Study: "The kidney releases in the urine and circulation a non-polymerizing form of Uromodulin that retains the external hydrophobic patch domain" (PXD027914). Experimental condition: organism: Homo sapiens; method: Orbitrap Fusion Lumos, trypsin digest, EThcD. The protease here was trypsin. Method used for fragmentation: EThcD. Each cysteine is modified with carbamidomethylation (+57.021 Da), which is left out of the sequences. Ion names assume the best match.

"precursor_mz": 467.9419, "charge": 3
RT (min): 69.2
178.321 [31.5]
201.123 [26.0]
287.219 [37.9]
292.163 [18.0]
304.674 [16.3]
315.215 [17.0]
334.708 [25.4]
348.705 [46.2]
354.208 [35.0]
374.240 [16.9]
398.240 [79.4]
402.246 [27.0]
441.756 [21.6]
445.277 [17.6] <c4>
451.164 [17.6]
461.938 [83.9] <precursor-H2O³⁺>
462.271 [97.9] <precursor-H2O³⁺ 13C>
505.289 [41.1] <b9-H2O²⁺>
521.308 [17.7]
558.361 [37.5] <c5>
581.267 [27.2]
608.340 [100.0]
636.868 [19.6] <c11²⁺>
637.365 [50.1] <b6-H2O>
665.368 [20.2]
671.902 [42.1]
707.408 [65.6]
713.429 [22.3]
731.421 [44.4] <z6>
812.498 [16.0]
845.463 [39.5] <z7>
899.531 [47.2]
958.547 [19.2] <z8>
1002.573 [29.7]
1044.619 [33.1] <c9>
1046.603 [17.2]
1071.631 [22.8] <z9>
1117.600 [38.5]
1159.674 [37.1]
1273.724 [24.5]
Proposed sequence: QSVLLNKPFDLK - confident, 99%
PTMs: none; Chemical formula: C65H108N16O18; Calculated mass: 1400.8028 Da; Share of listed intensity explained: 35%; Backbone bonds with an ion: 6 of 11; Residues the ladder does not order: Q1-V3, K7-F9, D10-L11
Likely also present: LRDTPIVSFINK [z=3] - y3 374.240, y4 521.308, y5 608.340, y6 707.408